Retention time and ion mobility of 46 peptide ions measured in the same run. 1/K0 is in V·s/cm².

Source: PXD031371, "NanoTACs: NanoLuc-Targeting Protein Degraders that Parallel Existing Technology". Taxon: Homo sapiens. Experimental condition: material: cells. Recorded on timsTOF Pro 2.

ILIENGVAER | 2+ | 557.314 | 53.3 min | 0.873
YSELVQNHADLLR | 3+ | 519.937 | 62.2 min | 0.826
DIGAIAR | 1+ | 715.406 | 40.7 min | 1.121
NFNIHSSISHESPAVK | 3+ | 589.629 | 48.5 min | 0.859
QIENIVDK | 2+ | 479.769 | 59.9 min | 0.791
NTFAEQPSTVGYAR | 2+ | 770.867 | 55.5 min | 0.982
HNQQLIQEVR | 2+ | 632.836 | 39.3 min | 0.923
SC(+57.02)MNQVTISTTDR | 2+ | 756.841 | 50.2 min | 0.968
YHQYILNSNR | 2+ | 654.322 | 40.1 min | 0.904
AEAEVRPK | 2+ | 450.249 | 11.9 min | 0.766
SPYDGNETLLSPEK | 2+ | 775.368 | 64.1 min | 0.973
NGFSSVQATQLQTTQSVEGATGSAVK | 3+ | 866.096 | 77.5 min | 1.044
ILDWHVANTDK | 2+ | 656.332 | 58.9 min | 0.927
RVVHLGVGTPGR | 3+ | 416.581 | 38.6 min | 0.748
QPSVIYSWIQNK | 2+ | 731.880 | 86.7 min | 0.981
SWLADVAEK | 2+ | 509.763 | 68.9 min | 0.834
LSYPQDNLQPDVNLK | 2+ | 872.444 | 77.9 min | 1.047
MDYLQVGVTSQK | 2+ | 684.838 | 67.9 min | 0.945
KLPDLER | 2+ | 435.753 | 39.6 min | 0.775
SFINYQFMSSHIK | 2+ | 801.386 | 81.8 min | 1.065
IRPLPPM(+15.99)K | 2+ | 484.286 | 44.6 min | 0.808
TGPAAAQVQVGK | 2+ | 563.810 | 39.1 min | 0.852
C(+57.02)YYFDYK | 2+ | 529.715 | 62.1 min | 0.850
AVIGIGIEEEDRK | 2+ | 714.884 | 57.5 min | 1.004
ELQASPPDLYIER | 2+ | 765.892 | 77.4 min | 0.997
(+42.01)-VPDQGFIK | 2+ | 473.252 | 67.4 min | 0.805
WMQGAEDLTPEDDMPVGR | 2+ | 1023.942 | 87.2 min | 1.142
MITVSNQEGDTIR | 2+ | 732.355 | 55.1 min | 0.973
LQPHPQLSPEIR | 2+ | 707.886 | 51.2 min | 0.957
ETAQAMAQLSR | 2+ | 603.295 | 46.6 min | 0.876
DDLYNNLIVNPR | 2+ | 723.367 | 83.9 min | 0.998
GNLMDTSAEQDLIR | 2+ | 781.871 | 80.0 min | 1.000
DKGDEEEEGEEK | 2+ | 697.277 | 11.3 min | 0.902
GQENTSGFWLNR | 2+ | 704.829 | 67.6 min | 0.935
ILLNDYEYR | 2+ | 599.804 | 68.9 min | 0.925
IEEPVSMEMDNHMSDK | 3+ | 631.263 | 63.0 min | 0.850
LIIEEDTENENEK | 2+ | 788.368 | 51.9 min | 0.982
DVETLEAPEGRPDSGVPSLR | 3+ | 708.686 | 73.8 min | 0.875
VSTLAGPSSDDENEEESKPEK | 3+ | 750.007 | 41.4 min | 0.918
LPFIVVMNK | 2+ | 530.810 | 88.0 min | 0.849
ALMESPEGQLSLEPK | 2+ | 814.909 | 78.7 min | 1.036
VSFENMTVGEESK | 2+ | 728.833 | 66.0 min | 0.970
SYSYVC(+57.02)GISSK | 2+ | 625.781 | 52.6 min | 0.891
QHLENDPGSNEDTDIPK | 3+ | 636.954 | 44.0 min | 0.832
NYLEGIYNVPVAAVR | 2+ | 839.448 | 93.6 min | 1.045
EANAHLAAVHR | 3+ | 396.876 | 37.5 min | 0.730